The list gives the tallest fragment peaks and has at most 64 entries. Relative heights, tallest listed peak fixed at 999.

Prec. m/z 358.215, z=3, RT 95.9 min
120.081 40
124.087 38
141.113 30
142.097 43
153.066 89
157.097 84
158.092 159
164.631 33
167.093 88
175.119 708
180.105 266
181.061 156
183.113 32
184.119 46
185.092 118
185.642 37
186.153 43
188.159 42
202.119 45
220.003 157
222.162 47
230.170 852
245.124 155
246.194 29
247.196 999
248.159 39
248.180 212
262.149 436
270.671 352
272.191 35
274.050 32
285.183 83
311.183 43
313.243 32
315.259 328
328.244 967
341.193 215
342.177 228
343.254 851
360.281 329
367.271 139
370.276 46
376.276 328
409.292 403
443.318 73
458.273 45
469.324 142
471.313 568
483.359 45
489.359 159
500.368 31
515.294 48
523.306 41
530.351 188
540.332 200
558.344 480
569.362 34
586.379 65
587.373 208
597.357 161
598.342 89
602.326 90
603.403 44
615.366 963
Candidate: [TMT6plex]-LQSGVPSR [confident]
Mods: a TMT 6/10/11-plex tag on the N-terminus
Calculated monoisotopic mass: 1071.6239 Da
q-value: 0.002
Observed mass: 1071.623 Da
Peptide ends: one end was not made by the enzyme
Assigned peaks: b4 (615.366); intact tag (230.170); b1 (343.254); y1 (175.119); b2 (471.313); b3 (558.344); y2 (262.149); a1 (315.259); y3 2+ (180.105); y3-NH3 (342.177); y3-H2O (341.193); a4 (587.373); b3-H2O (540.332); a3 (530.351); b4-H2O (597.357); y1-NH3 (158.092); y2-NH3 (245.124); int(PS) (185.092); y6 (602.326); b4-NH3 (598.342); int(GV) (157.097); a2 (443.318); y5 (515.294); y4 (458.273)

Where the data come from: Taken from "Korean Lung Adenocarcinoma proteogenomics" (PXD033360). In terms of species, the sample is from Homo sapiens. Cleaved with trypsin. Spectra from Q Exactive, fragmentation method HCD.